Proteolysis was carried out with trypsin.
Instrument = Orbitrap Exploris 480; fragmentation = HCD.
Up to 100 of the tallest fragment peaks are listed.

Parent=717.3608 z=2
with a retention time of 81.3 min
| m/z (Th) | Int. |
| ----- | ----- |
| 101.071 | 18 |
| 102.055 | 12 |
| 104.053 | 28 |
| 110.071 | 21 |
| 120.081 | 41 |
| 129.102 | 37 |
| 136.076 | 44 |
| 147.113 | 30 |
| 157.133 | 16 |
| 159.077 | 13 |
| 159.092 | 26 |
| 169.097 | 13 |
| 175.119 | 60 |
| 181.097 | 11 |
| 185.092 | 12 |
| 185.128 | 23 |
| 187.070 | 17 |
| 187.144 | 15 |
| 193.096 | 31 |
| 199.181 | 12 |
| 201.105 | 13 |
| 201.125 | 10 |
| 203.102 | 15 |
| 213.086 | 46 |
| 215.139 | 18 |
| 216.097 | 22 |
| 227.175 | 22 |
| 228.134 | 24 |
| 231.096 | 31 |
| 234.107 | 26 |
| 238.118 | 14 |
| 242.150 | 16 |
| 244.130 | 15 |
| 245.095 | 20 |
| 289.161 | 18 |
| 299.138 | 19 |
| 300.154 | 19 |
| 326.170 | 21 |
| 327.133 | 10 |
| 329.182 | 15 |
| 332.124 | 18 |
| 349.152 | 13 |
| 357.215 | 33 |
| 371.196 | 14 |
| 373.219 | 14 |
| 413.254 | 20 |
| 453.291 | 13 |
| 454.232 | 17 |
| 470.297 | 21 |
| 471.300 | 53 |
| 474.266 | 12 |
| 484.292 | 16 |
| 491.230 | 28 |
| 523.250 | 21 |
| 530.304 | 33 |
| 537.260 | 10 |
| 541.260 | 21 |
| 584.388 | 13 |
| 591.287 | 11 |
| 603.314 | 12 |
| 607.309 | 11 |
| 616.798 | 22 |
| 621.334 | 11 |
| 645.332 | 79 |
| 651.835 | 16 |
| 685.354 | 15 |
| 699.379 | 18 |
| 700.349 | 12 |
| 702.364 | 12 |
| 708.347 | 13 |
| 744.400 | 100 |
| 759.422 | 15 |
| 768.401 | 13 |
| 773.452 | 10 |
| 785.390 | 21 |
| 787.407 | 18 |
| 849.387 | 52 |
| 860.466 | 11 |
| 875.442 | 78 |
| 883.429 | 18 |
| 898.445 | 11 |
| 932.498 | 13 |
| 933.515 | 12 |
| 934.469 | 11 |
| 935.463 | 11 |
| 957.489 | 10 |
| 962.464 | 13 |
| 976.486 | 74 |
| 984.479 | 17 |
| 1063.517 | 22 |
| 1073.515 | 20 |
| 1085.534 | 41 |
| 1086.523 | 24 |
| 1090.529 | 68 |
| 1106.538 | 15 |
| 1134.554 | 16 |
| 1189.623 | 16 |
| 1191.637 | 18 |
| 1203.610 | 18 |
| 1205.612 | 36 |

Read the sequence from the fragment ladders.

Precursor record: m/z 717.3608 | charge 2+ | neutral mass 1432.707 Da.

In the y series, reading runs from the C-terminus and begins at water plus a proton (19.018):
y1 175.119: +156.101 = R
y2 289.161: +114.042 = N
y4 530.304: +241.143 = perhaps L/I + Q (order unknown)
y5 645.332: +115.028 = D
y6 744.400: +99.068 = V
y7 875.442: +131.042 = M
y8 976.486: +101.044 = T
y9 1090.529: +114.043 = N
y10 1203.610: +113.081 = L/I
Remainder from the last y ion to MH+: 230.10 = perhaps E + T, or M + V (order unknown)

Reading, N- to C-terminus: [230.10 Da]LNTMVD[241.143 Da]NR (unresolved stretches are given as masses). L stands for leucine or isoleucine, which have the same mass.

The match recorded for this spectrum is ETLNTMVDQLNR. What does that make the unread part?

230.10 Da is ET, whose residues add up to 230.090.
241.143 Da is QL, whose residues add up to 241.143.
Its calculated mass is 1432.698 Da, and the precursor gives 1432.707.

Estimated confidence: 90%
Peak assignments:
m/z 101.071: immonium Q
m/z 102.055: a1
m/z 104.053: immonium M
m/z 175.119: y1
m/z 203.102: a2
m/z 213.086: b2-H2O
m/z 231.096: b2
m/z 289.161: y2
m/z 326.170: b3-H2O
m/z 329.182: internal TLN
m/z 530.304: y4
m/z 537.260: y9-NH3++
m/z 541.260: b5-H2O
m/z 645.332: y5
m/z 708.347: precursor-H2O++
m/z 744.400: y6
m/z 875.442: y7
m/z 976.486: y8
m/z 1073.515: y9-NH3
m/z 1090.529: y9
m/z 1203.610: y10